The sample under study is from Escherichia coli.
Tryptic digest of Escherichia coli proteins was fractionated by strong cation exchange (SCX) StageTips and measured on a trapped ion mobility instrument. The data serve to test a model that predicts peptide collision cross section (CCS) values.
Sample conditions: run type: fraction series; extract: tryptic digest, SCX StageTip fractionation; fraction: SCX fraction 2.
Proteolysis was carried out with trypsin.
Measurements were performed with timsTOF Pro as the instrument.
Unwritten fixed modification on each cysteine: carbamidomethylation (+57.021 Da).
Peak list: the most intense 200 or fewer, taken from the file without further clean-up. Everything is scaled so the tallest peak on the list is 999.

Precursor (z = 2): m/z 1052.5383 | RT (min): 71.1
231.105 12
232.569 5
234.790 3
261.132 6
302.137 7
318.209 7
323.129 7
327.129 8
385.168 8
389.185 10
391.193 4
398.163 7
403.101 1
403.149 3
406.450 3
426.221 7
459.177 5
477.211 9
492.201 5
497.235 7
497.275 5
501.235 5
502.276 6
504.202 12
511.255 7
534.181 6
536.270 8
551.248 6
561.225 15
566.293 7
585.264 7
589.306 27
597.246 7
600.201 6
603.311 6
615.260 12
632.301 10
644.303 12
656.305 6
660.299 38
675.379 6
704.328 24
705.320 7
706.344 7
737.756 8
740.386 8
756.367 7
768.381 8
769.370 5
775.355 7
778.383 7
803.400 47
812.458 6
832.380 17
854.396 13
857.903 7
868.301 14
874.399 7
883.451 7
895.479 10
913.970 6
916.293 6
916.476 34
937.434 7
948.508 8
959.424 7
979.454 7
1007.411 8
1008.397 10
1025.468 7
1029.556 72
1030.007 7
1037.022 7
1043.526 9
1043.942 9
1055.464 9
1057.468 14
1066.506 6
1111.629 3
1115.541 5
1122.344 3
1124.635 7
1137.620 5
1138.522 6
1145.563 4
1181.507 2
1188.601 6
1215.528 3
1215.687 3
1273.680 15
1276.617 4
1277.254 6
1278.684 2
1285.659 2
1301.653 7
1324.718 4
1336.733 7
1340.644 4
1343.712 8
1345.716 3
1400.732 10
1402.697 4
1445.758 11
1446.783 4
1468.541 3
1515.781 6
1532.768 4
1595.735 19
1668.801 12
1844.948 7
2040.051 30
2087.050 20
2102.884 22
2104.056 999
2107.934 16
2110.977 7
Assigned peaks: 2104.056 precursor; 1029.556 y9; 803.400 y7; 660.299 b7; 916.476 y8; 589.306 y5; 704.328 y6; 832.380 b9; 1273.680 a14; 561.225 b6; 504.202 b5; 632.301 a7; 389.185 b4; 1400.732 b15; 1043.526 precursor-H2O^2; 1343.712 y13; 768.381 b9-CH4SO; 1336.733 b15-CH4SO; 497.235 b6-CH4SO; 1301.653 b14; 913.970 y19-NH3^2; 1515.781 b16; 1188.601 b13; 502.276 y4
Proposed sequence: M(+15.99)LGADGVTAGSVLLVDSVNNR, probable
PTMs: oxidation on M1; Mass error: -0.5 ppm; Matched intensity: 68%; Bonds covered: 12 of 20; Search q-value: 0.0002; Protein match: Penicillin-binding protein activator LpoB (lpoB, P0AB39); Protein positions: 91-111; Taxon: Escherichia coli; Observed mass: 2103.062 Da; Stretches of unproven order: M1-A4, G10-V12, V18-R21